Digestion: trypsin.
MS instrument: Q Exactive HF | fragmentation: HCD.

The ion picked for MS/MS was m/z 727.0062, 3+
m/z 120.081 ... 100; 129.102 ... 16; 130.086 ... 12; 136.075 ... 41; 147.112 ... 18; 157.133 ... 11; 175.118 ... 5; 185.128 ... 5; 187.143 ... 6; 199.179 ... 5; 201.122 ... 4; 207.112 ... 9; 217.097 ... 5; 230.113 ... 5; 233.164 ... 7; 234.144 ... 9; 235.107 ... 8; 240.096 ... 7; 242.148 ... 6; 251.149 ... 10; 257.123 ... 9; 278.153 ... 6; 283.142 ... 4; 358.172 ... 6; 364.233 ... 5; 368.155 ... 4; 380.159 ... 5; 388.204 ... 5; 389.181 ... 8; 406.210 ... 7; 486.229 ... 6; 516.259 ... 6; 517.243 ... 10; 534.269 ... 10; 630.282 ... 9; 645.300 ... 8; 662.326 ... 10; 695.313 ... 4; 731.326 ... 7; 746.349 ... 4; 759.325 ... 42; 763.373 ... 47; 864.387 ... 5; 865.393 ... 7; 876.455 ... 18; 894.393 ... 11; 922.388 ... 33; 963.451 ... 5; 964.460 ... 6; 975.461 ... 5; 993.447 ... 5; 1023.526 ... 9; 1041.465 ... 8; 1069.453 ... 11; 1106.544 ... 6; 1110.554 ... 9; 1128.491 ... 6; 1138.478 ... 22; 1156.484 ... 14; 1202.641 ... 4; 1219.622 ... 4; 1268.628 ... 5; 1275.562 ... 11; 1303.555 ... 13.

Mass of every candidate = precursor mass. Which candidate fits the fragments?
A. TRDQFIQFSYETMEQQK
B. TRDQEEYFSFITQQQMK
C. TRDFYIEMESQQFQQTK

B = TRDQEEYFSFITQQQMK. Count of matched b and y ions: 1 for A, 15 for B and 1 for C.

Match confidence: very strong
Fragment ions:
120.081 immonium F
129.102 y1-H2O
130.086 y1-NH3
136.075 immonium Y
147.112 y1
207.112 int FS-CO
217.097 int FS-H2O
230.113 int TQ
235.107 int FS
257.123 int QQ
278.153 y2
358.172 int TQQ
389.181 y3-NH3
406.210 y3
486.229 int TQQQ
516.259 y4-H2O
517.243 y4-NH3
534.269 y4
630.282 b5
645.300 y5-NH3
662.326 y5
731.326 a6
746.349 y6-NH3
759.325 b6
763.373 y6
876.455 y7
894.393 a7
922.388 b7
1023.526 y8
1041.465 a8
1069.453 b8
1110.554 y9
1128.491 a9
1138.478 b9-H2O
1156.484 b9
1275.562 a10
1303.555 b10